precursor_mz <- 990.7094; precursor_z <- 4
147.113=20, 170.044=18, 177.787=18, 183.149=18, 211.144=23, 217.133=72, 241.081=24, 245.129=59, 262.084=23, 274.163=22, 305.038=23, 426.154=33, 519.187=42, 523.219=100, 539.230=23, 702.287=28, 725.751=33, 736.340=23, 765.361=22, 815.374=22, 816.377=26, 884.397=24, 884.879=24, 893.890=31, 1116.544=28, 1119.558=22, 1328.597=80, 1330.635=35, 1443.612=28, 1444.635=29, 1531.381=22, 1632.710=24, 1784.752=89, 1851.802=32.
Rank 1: NM[Oxidation]QEPIALHEMDTSNGVLLPFYDPDTSIIYLC[Cysteinyl]GK, probability 40%
Neutral mass: 3958.808 Da
Fragment annotation: y1 = 147.113, b2 = 262.084, y3 = 426.154, b4 = 519.187, internal PFYD = 523.219, y4 = 539.230, y5 = 702.287, y6 = 815.374, y9 = 1116.544, y11 = 1328.597, b16 = 1784.752

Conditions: This sample is of Homo sapiens origin. The study tests a T2A self-cleaving peptide and a non-cleavable mutant as matched controls for TurboID proximity labeling, so that the protein of interest is present in both experimental and control setups. It is applied to find interactors of the glucocorticoid receptor and the SARS-CoV-2 nucleocapsid and NSP7 proteins in doxycycline-inducible human cells. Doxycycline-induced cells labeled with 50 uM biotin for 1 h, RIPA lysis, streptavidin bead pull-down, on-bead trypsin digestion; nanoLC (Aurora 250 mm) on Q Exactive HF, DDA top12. Recorded for this sample: material: cells; extract: streptavidin pull-down of biotinylated proteins. The proteins were cleaved with trypsin. Spectra from Q Exactive HF. Fragment m/z values are singly charged equivalents where a charge could be assigned, and as recorded otherwise.